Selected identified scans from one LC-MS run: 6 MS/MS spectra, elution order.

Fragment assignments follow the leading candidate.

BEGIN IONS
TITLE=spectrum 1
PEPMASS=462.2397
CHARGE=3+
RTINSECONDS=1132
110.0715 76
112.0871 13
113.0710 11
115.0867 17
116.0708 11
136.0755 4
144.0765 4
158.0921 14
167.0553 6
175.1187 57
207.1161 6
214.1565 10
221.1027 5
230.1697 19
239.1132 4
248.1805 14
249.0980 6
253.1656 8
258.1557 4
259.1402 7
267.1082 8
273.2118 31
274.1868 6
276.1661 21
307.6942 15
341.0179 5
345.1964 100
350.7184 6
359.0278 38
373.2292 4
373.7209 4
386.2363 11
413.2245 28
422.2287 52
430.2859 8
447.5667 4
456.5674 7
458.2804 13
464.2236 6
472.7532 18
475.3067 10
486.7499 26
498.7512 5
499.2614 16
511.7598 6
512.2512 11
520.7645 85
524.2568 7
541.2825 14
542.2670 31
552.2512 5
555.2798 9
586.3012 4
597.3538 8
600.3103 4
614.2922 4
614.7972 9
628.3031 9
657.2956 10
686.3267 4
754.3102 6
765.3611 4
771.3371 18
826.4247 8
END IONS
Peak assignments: 175.12 = y1 +R, 276.17 = y2 +T, 413.22 = y3 +H, 207.12 = y3^2+, 542.27 = y4 +E, 657.30 = y5 +D, 771.34 = y6 +N, 464.22 = y7^2+ +R, 520.76 = y8^2+ +L, 345.20 = b1 +[TMT6plex]-D, 458.28 = b2 +L, 307.69 = b3^2+ +R, 422.23 = b5^2+ +ND, 486.75 = b6^2+ +E, 555.28 = b7^2+ +H, 158.09 = y1-NH3, 258.16 = y2-H2O, 259.14 = y2-NH3, 524.26 = y4-H2O, 754.31 = y6-NH3, 511.76 = y8-H2O^2+, 512.25 = y8-NH3^2+, 597.35 = b3-NH3, 826.42 = b5-NH3, 430.29 = a2, 456.57 = parent-NH3^3+, 221.10 = int. HT-H2O, 239.11 = int. HT, 249.10 = int. EH-H2O, 267.11 = int. EH, 499.26 = int. LRND, 110.07 = Imm-H, 112.09 = Imm-R-NH3, 230.17 = tag ion
Top hit: [TMT6plex]-DLRNDEHTR, high
Order taken from the database: none

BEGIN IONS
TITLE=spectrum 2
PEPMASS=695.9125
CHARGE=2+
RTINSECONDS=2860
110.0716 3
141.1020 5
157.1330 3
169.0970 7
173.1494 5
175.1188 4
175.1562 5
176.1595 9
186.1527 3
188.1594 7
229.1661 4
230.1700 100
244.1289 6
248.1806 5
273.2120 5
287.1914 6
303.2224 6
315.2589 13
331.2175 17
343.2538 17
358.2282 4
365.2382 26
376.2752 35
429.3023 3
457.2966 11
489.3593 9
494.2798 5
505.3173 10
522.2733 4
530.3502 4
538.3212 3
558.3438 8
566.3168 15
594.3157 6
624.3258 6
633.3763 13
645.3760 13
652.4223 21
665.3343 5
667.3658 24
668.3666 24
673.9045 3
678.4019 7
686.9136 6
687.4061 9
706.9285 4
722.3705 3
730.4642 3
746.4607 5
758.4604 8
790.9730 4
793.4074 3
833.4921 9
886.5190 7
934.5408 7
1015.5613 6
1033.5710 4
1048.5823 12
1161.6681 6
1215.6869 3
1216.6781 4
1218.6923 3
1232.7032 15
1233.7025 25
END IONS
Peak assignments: 376.28 = y1 +K[TMT6plex], 505.32 = y2 +E, 633.38 = y3 +Q, 746.46 = y4 +I, 833.49 = y5 +S, 934.54 = y6 +T, 1048.58 = y7 +N, 343.25 = b1 +[TMT6plex]-L, 457.30 = b2 +N, 558.34 = b3 +T, 645.38 = b4 +S, 758.46 = b5 +I, 886.52 = b6 +Q, 1015.56 = b7 +E, 315.26 = a1, 429.30 = a2, 530.35 = a3, 730.46 = a5, 686.91 = parent-H2O^2+, 687.41 = parent-NH3^2+, 230.17 = tag ion
Top hit: [TMT6plex]-LNTSIQEK[TMT6plex], high
Protein's organism: Equus caballus
Order taken from the database: none

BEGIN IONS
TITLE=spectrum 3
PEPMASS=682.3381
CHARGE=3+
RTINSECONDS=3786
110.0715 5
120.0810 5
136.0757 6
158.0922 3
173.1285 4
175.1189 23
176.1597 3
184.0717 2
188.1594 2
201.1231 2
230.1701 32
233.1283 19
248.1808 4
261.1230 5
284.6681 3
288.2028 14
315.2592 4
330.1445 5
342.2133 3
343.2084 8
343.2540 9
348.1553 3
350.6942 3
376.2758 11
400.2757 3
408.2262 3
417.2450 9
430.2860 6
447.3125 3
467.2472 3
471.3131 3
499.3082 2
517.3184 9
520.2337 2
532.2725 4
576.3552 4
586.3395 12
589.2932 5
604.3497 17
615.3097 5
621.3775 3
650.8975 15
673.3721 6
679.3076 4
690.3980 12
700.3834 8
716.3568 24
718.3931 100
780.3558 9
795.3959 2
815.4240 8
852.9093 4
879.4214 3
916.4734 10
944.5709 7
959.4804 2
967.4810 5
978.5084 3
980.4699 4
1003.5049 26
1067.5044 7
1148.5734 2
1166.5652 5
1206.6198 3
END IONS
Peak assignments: 175.12 = y1 +R, 288.20 = y2 +L, 417.25 = y3 +E, 532.27 = y4 +D, 679.31 = y5 +M[Oxidation], 780.36 = y6 +T, 879.42 = y7 +V, 980.47 = y8 +T, 1067.50 = y9 +S, 343.25 = b1 +[TMT6plex]-I, 430.29 = b2 +S, 517.32 = b3 +S, 604.35 = b4 +S, 718.39 = b5 +N, 978.51 = b7 +PY, 158.09 = y1-NH3, 615.31 = y5-CH4SO, 716.36 = y6-CH4SO, 815.42 = y7-CH4SO, 916.47 = y8-CH4SO, 1003.50 = y9-CH4SO, 1166.57 = y10-CH4SO, 499.31 = b3-H2O, 586.34 = b4-H2O, 700.38 = b5-H2O, 1148.57 = b9-H2O, 315.26 = a1, 576.36 = a4, 690.40 = a5, 173.13 = int. TV-CO, 201.12 = int. TV, 233.13 = int. PY-CO, 261.12 = int. PY, 330.14 = int. PYS-H2O, 348.16 = int. PYS, 136.08 = Imm-Y, 230.17 = tag ion
Top hit: [TMT6plex]-ISSSNPYSTVTM[Oxidation]DELR, high
Protein's organism: Equus caballus
Order taken from the database: P6-Y7

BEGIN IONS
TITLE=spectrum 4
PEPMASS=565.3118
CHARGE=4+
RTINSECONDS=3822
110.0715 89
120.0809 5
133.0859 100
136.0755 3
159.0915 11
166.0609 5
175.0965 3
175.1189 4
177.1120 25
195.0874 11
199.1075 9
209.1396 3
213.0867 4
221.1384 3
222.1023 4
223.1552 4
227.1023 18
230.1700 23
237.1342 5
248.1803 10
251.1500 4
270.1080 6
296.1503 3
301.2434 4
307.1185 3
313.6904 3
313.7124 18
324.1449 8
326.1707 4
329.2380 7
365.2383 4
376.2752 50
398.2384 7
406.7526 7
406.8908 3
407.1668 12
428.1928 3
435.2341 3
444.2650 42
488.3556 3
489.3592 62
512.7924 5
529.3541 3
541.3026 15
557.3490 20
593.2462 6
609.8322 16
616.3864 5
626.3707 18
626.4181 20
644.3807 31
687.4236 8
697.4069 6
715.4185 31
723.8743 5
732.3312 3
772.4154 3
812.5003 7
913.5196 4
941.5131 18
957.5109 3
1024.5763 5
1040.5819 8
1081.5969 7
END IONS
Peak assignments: 376.28 = y1 +K[TMT6plex], 489.36 = y2 +L, 626.42 = y3 +H, 313.71 = y3^2+, 812.50 = y4 +W, 406.75 = y4^2+, 1024.58 = y6 +PD, 512.79 = y6^2+, 1081.60 = y7 +G, 541.30 = y7^2+, 609.83 = y8^2+ +H, 406.89 = y8^3+, 772.42 = y11^2+ +PEV, 329.24 = b1 +[TMT6plex]-V, 444.27 = b2 +D, 557.35 = b3 +I, 644.38 = b4 +S, 715.42 = b5 +A, 941.51 = b7 +PE, 1040.58 = b8 +V, 723.87 = b12^2+, 398.24 = y4-NH3^2+, 626.37 = b4-H2O, 697.41 = b5-H2O, 301.24 = a1, 529.35 = a3, 616.39 = a4, 687.42 = a5, 913.52 = a7, 195.09 = int. HG, 199.11 = int. PE-CO, 209.14 = int. VH-CO, 213.09 = int. PD, 223.16 = int. HL-CO, 227.10 = int. PE, 237.13 = int. VH, 251.15 = int. HL, 270.11 = int. GPD, 296.15 = int. WH-CO, 324.14 = int. WH, 326.17 = int. PEV, 407.17 = int. HGPD, 110.07 = Imm-H, 159.09 = Imm-W, 230.17 = tag ion
Top hit: [TMT6plex]-VDISAPEVHGPDWHLK[TMT6plex], high
Protein's organism: Equus caballus
Order taken from the database: P6-E7, P11-D12

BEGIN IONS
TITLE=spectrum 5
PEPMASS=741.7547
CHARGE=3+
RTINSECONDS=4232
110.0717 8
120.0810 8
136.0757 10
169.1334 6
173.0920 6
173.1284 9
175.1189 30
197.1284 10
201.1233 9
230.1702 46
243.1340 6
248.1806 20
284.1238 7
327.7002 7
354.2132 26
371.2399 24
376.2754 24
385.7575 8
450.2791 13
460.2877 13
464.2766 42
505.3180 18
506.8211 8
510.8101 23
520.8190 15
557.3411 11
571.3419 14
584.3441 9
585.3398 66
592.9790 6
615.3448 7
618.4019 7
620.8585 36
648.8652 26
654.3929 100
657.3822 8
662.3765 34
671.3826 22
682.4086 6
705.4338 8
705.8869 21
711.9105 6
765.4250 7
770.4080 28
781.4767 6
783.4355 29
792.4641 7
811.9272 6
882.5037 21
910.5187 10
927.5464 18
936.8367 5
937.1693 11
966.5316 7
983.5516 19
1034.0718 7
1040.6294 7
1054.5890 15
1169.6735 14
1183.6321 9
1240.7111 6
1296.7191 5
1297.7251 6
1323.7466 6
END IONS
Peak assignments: 175.12 = y1 +R, 371.24 = y3 +PV, 557.34 = y5 +SV, 654.39 = y6 +P, 327.70 = y6^2+, 783.44 = y7 +E, 882.50 = y8 +V, 983.55 = y9 +T, 1054.59 = y10 +A, 1183.63 = y11 +E, 1296.72 = y12 +L, 648.87 = y12^2+, 927.55 = b6, 464.28 = b6^2+, 1040.63 = b7 +L, 520.82 = b7^2+, 1169.67 = b8 +E, 585.34 = b8^2+, 1240.71 = b9 +A, 620.86 = b9^2+, 671.38 = b10^2+ +T, 354.21 = y3-NH3, 765.43 = y7-H2O, 966.53 = y9-NH3, 682.41 = b4-NH3, 781.48 = b5-NH3, 910.52 = b6-NH3, 1323.75 = b10-H2O, 662.38 = b10-H2O^2+, 711.91 = b11-H2O^2+, 169.13 = int. VP-CO, 173.09 = int. AT, 173.13 = int. TV-CO, 197.13 = int. VP, 201.12 = int. TV, 243.13 = int. EL, 230.17 = tag ion, 1297.73 = y12 isotope
Top hit: [TMT6plex]-LREAVELEATVEPSVPVR, high
Protein's organism: Equus caballus
Order taken from the database: L1-E6, S14-V15, P16-V17

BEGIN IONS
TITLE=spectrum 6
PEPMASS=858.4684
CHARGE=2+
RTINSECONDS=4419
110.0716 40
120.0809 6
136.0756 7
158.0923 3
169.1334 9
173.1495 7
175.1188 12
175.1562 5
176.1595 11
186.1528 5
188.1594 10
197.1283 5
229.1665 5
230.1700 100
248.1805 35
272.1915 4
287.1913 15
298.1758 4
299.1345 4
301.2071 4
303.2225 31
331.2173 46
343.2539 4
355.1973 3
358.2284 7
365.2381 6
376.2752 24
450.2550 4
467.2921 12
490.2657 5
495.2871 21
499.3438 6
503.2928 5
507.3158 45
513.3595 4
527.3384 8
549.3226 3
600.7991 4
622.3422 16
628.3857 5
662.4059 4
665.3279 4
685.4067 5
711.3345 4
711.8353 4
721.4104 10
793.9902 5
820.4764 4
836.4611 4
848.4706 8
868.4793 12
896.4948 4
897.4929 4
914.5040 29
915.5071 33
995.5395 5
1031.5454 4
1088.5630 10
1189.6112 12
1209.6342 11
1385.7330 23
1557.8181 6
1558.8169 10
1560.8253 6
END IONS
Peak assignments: 376.28 = y1 +K[TMT6plex], 507.32 = y2 +M, 622.34 = y3 +D, 721.41 = y4 +V, 868.48 = y5 +F, 1031.55 = y6 +Y, 1088.56 = y7 +G, 1189.61 = y8 +T, 1385.73 = y10 +PV, 331.22 = b1 +[TMT6plex]-T, 527.34 = b3 +PV, 628.39 = b4 +T, 685.41 = b5 +G, 848.47 = b6 +Y, 995.54 = b7 +F, 1209.63 = b9 +VD, 303.22 = a1, 499.34 = a3, 820.48 = a6, 298.18 = int. PVT, 355.20 = int. PVTG, 665.33 = int. PVTGYF, 120.08 = Imm-F, 136.08 = Imm-Y, 230.17 = tag ion
Top hit: [TMT6plex]-TPVTGYFVDMK[TMT6plex], high
Protein's organism: Equus caballus
Order taken from the database: P2-V3

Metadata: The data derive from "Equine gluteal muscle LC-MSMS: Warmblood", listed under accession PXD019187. Sample origin: Equus caballus. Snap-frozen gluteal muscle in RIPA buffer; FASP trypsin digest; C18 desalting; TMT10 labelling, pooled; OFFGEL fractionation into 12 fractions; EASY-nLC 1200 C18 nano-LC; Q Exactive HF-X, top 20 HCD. Experimental condition: strain: Warmblood; material: gluteus medius muscle; mixed groups: myofibrillar myopathy and control horses in one TMT10 set; extract: RIPA buffer protein extract, tryptic peptides. The proteins underwent trypsin digestion.